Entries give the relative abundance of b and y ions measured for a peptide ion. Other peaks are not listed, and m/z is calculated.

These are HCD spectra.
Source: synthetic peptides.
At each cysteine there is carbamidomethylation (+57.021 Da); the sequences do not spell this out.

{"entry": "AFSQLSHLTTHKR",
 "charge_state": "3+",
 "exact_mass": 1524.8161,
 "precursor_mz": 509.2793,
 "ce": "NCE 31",
 "ions": [[654.36,100,"y11^2"],[546.82,15,"y9^2"],[490.28,12,"y8^2"],[727.90,11,"y12^2"],[219.11,10,"b2"],[642.37,10,"y5"],[610.85,8,"y10^2"],[755.45,7,"y6"],[175.12,5,"y1"],[446.76,5,"y7^2"],[979.54,5,"y8"],[892.51,4,"y7"],[541.32,3,"y4"],[1092.63,3,"y9"],[303.21,2,"y2"],[440.27,2,"y3"],[306.14,1,"b3"]]}

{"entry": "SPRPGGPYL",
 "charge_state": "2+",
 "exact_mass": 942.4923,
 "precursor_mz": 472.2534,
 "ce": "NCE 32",
 "ions": [[552.29,100,"b6"],[325.17,53,"b7^2"],[812.40,38,"b8"],[132.10,26,"y1"],[341.19,8,"b3"],[276.65,6,"b6^2"],[406.71,6,"b8^2"],[759.41,5,"y7"],[495.27,4,"b5"],[603.31,3,"y6"],[649.34,3,"b7"],[185.09,2,"b2"],[295.17,2,"y2"],[392.22,2,"y3"],[856.47,2,"y8"]]}

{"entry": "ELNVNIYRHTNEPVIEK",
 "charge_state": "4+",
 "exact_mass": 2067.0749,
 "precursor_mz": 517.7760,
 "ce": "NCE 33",
 "ions": [[806.93,100,"y13^2"],[693.36,66,"y11^2"],[389.24,63,"y3"],[147.11,60,"y1"],[585.36,55,"y5"],[276.16,48,"y2"],[749.90,45,"y12^2"],[538.29,33,"y13^3"],[571.31,30,"y14^3"],[598.32,22,"b15^3"],[609.32,22,"y15^3"],[293.18,20,"y5^2"],[500.27,18,"y12^3"],[488.31,15,"y4"],[856.46,14,"y14^2"],[611.83,13,"y10^2"],[828.45,13,"y7"],[243.13,12,"b2"],[714.40,11,"y6"],[840.43,9,"b14^2"],[790.89,8,"b13^2"],[929.49,7,"y8"],[641.33,5,"b16^3"],[742.37,5,"b12^2"],[527.60,4,"b13^3"],[570.29,4,"b5"],[677.85,4,"b11^2"],[1066.55,4,"y9"],[357.18,3,"b3"]]}

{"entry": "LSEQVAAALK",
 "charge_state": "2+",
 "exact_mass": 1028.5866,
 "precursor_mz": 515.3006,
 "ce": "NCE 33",
 "ions": [[916.51,100,"y9"],[473.31,81,"y5"],[572.38,66,"y6"],[829.48,66,"y8"],[700.44,54,"y7"],[201.12,45,"b2"],[147.11,41,"y1"],[331.23,32,"y3"],[260.20,24,"y2"],[458.22,9,"b4"],[770.40,5,"b8"]]}

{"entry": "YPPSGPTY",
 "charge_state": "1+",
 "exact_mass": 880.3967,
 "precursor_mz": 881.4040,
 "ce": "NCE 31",
 "ions": [[718.34,100,"y7"],[621.29,29,"y6"],[261.12,26,"b2"],[380.18,18,"y3"],[502.23,11,"b5"],[700.33,7,"b7"],[437.20,6,"y4"],[445.21,5,"b4"]]}

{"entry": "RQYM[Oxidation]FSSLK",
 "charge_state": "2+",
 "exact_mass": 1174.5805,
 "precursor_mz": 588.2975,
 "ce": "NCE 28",
 "ions": [[147.11,100,"y1"],[916.40,78,"b7"],[1029.48,75,"b8"],[260.20,42,"y2"],[595.27,32,"b4"],[742.33,24,"b5"],[347.23,23,"y3"],[829.37,22,"b6"],[434.26,17,"y4"],[298.14,13,"b4^2"],[415.19,11,"b6^2"],[371.67,8,"b5^2"],[448.23,8,"b3"],[458.70,6,"b7^2"],[285.17,4,"b2"],[1019.49,4,"y8"],[728.36,3,"y6"],[891.43,3,"y7"]]}

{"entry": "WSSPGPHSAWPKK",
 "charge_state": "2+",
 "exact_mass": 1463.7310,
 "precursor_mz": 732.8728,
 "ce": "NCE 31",
 "ions": [[552.80,100,"y10^2"],[372.26,59,"y3"],[596.32,50,"y11^2"],[1104.59,47,"y10"],[1093.48,41,"b10"],[147.11,24,"y1"],[504.27,17,"y9^2"],[639.83,16,"y12^2"],[907.41,16,"b9"],[1007.54,15,"y9"],[1191.63,15,"y11"],[475.76,13,"y8^2"],[716.41,13,"y6"],[950.52,13,"y8"],[275.21,11,"y2"],[1278.66,11,"y12"],[274.12,10,"b2"],[558.34,9,"y4"],[749.34,6,"b7"],[629.38,5,"y5"],[659.82,5,"b12^2"],[1318.63,5,"b12"],[361.15,3,"b3"],[836.37,3,"b8"],[1190.54,3,"b11"],[853.47,2,"y7"]]}

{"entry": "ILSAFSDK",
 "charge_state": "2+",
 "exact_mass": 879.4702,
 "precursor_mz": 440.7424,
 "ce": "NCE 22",
 "ions": [[654.31,100,"y6"],[227.18,45,"b2"],[767.39,17,"y7"],[496.24,5,"y4"],[567.28,5,"y5"],[314.21,3,"b3"],[349.17,3,"y3"],[384.20,2,"y7^2"],[262.14,1,"y2"]]}

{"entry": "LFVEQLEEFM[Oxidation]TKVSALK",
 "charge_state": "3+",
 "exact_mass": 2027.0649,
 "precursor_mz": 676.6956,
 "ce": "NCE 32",
 "ions": [[261.16,100,"b2"],[884.46,59,"y15^2"],[834.93,45,"y14^2"],[706.38,31,"y12^2"],[770.41,26,"y13^2"],[649.84,21,"y11^2"],[147.11,18,"y1"],[418.27,17,"y4"],[260.20,14,"y2"],[1298.67,13,"y11"],[360.23,12,"b3"],[958.00,12,"y16^2"],[1169.62,12,"y10"],[520.79,11,"y9^2"],[746.48,11,"y7"],[893.51,11,"y8"],[1040.58,11,"y9"],[517.33,9,"y5"],[730.41,8,"b6"],[585.32,7,"y10^2"],[331.23,6,"y3"],[645.43,6,"y6"],[1411.75,6,"y12"],[489.27,5,"b4"],[617.33,4,"b5"],[447.26,3,"y8^2"]]}

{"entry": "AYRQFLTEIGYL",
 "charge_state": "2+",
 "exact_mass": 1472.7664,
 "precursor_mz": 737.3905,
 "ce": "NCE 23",
 "ions": [[590.31,100,"b10^2"],[1179.62,93,"b10"],[295.17,76,"y2"],[1122.59,72,"b9"],[1009.51,55,"b8"],[671.84,54,"b11^2"],[352.19,48,"y3"],[505.26,34,"b8^2"],[779.42,34,"b6"],[465.27,32,"y4"],[561.80,29,"b9^2"],[880.47,21,"b7"],[695.36,15,"y6"],[594.31,12,"y5"],[666.34,12,"b5"],[132.10,10,"y1"],[1342.68,8,"b11"],[391.21,6,"b3"],[519.27,5,"b4"],[808.45,4,"y7"],[440.74,2,"b7^2"],[1083.57,2,"y9"],[1239.67,2,"y10"]]}